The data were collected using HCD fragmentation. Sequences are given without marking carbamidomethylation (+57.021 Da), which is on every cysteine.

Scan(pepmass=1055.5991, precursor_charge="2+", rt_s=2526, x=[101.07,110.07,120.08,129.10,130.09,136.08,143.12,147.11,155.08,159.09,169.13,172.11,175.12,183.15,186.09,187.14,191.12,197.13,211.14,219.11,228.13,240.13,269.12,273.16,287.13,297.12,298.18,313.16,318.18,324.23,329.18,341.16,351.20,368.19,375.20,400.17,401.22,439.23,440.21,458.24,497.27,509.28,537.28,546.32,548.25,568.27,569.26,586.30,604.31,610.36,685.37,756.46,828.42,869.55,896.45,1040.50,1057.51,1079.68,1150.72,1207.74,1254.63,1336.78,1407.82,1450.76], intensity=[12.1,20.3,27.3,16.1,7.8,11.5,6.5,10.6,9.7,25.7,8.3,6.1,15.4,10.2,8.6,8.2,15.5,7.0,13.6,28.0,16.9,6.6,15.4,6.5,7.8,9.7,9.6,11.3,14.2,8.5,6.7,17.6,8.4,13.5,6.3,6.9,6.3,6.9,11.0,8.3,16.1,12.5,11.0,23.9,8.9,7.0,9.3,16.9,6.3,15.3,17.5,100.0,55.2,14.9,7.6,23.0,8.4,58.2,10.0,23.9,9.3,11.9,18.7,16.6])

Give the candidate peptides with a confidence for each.
AFVQGTVAEGAPIIPISAQLK
Assignment confidence: 0.99
Other candidates: n/a

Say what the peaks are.
147.11 is y1 +K, 546.32 is y5, 756.46 is y7 +PI, 869.55 is y8 +I, 1079.68 is y10 +PI, 1150.72 is y11 +A, 1207.74 is y12 +G, 1336.78 is y13 +E, 1407.82 is y14 +A, 219.11 is b2 +AF, 318.18 is b3 +V, 604.31 is b6 +QGT, 129.10 is y1-H2O, 130.09 is y1-NH3, 586.30 is b6-H2O, 685.37 is b7-H2O, 191.12 is a2, 183.15 is int PI-CO, 186.09 is int QG, 211.14 is int PI, 228.13 is int VQ, 269.12 is int QGT-H2O, 287.13 is int QGT, 298.18 is int PIS, 324.23 is int PII, 375.20 is int FVQ, 497.27 is int PISAQ, 610.36 is int PISAQL, 101.07 is immonium Q, 120.08 is immonium F

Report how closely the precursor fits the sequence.
Theoretical m/z = 1055.5990, thus error = +0.1 ppm.

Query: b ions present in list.
b2, b3 and b6.

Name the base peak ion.
The peak at m/z 756.46 comes from y7, that is, the last 7 residues (PISAQLK), charge 1+.